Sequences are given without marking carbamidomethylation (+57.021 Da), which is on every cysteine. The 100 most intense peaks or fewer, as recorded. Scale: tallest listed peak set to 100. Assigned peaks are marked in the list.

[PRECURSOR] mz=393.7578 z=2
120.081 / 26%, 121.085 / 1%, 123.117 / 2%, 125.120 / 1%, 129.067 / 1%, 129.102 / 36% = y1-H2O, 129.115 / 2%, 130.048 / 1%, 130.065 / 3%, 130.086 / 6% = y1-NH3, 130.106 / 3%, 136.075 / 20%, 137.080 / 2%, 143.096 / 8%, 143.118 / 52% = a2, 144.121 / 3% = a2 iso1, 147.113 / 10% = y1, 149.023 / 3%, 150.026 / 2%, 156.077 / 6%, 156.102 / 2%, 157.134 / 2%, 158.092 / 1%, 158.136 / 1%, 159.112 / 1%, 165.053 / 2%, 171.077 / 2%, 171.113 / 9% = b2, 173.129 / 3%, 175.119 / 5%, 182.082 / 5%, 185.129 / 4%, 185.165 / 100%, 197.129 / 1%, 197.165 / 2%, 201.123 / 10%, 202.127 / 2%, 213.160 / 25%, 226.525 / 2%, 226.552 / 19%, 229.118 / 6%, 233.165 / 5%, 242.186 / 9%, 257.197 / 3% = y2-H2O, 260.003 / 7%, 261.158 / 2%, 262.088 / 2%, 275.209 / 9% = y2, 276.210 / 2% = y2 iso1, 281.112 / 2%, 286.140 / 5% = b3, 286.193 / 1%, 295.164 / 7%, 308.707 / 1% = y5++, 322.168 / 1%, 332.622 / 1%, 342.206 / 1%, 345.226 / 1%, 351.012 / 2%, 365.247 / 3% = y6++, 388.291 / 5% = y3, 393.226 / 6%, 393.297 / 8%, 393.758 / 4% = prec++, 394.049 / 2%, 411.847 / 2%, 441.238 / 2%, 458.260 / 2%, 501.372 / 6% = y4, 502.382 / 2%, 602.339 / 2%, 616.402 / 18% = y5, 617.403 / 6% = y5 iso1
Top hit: GLDLLKK
ID confidence: 0.99
Mass error: -0.1 ppm
Cleavages seen: 6 of 6
From protein: Flagellar protein FliL (CBS1_08160, A0ABX5QT37)
Location: 132-138
Termini: one end was not made by the enzyme
Order not fixed by the main ion series: none

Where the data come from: Sample: Fervidobacterium changbaicum. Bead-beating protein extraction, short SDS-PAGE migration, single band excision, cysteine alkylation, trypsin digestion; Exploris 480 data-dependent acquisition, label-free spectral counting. Experimental condition: strain: CBS-1; genome: CP026721. Digestion of the proteins employed trypsin. MS/MS acquired on Orbitrap Exploris 480.